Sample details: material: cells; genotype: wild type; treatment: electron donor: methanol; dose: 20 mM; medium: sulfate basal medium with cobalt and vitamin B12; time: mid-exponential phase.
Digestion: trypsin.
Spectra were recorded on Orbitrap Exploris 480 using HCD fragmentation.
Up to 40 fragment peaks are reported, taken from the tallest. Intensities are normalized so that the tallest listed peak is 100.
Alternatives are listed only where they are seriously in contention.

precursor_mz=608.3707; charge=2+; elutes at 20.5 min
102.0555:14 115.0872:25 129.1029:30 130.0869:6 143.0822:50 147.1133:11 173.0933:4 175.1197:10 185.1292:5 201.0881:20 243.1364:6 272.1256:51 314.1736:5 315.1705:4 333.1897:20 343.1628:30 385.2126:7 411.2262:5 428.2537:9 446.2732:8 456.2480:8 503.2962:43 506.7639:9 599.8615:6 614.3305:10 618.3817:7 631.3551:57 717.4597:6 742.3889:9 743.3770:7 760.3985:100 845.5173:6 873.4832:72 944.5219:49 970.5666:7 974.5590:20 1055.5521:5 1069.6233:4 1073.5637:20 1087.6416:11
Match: KLEQVLTSAVK (prob. 0.90)
Modifications: none
Chemical formula: C54H98N14O17
Monoisotopic mass: 1214.7234 Da
Bond coverage: 7 of 10
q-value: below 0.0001
Protein: ATP-dependent Clp protease ATP-binding subunit ClpA (clpA, A0A4P6HKV8)
Protein positions: 5-15
Neutral mass: 1214.727 Da
Ions assigned:
102.0555 → Imm-E
129.1029 → y1-H2O
130.0869 → y1-NH3
147.1133 → y1
599.8615 → precursor-NH3 2+
618.3817 → y6
717.4597 → y7
845.5173 → y8
970.5666 → b9
974.5590 → y9
1069.6233 → b10
1087.6416 → y10
Probably mixed in: AAEALEQGLSAR (2+, m/z 608.32): b2 143.0822, y1 175.1197, b3 272.1256, y3 333.1897, b4 343.1628, y4 446.2732, b5 456.2480, y5 503.2962, y6 631.3551, y7 760.3985, y8 873.4832, y9 944.5219, y10 1073.5637